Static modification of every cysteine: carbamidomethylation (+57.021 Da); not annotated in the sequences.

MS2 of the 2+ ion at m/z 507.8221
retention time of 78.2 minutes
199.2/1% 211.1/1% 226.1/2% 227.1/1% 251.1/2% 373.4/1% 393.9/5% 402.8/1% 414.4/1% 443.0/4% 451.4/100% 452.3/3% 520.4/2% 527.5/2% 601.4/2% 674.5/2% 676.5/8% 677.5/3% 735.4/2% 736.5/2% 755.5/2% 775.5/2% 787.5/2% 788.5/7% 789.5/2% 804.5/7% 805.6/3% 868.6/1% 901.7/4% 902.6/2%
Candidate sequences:
1. IPQGVFLLK (confident, 99%)
PTMs: none; Formula: C50H83N11O11; Monoisotopic mass: 1013.6274 Da; Bonds covered: 5 of 8; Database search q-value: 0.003; Source protein: PDxFFG protein (mhp165, Q601N7); Residues: 368-376; Measured neutral mass: 1013.630 Da; Stretches of unproven order: G4-L7
Peak assignments: 451.4 (y8++); 676.5 (y6); 804.5 (y7); 901.7 (y8); 805.6 (y7 13C); 677.5 (y6 13C); 787.5 (y7-NH3); 755.5 (b7); 902.6 (y8 13C); 868.6 (b8)

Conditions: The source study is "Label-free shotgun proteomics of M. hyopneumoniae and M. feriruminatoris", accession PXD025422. Species in the dataset: Mesomycoplasma hyopneumoniae 232 and Mycoplasma feriruminatoris. Washed cell pellets lysed in urea or SDS (FASP) buffer, reduced, alkylated, digested with Lys-C then trypsin, C18 desalted; nanoLC C18 120 min gradient on LTQ-Orbitrap Velos Pro, positive DDA top-20 CID. The sample: strain: 232; material: cells; medium: Hayflick medium without glucose with 0.5% sodium pyruvate; time: 48 h growth. For digestion, trypsin was used. Fragmentation was carried out by CID, with LTQ Orbitrap Velos as the instrument. Fragment masses are of low resolution, good to about 0.5 m/z.